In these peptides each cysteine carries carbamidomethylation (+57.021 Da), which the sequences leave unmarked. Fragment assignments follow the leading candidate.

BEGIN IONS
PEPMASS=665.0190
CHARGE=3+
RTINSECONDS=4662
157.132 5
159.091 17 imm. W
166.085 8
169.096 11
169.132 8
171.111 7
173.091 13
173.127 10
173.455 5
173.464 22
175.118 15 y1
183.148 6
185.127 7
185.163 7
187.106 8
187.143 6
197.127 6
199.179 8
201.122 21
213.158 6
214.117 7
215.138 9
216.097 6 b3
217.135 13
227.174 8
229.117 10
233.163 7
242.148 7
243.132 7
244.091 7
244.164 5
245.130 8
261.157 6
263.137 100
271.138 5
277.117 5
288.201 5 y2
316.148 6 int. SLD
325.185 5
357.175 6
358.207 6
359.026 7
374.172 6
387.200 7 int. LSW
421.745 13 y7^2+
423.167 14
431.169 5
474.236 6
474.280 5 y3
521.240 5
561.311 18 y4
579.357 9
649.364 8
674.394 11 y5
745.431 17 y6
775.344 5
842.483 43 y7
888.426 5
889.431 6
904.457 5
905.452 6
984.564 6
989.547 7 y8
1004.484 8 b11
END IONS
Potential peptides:
* AGSVTTATSLDFPALSWLR: near certain
Elemental formula: C90H141N23O28 | Explained intensity: 27% | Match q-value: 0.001 | Precursor neutral mass: 1992.035 Da

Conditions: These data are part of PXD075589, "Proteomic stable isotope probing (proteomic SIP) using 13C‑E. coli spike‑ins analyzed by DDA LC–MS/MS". Conditions of this sample: organism: mouse gut microbiome with Escherichia coli spike-in; material: feces peptides spiked with E. coli peptides; treatment: 13C-labeled E. coli peptide spike-in; dose: 50 atom% 13C. Proteins were proteolysed with trypsin. Instrument = Orbitrap Fusion; fragmentation = HCD.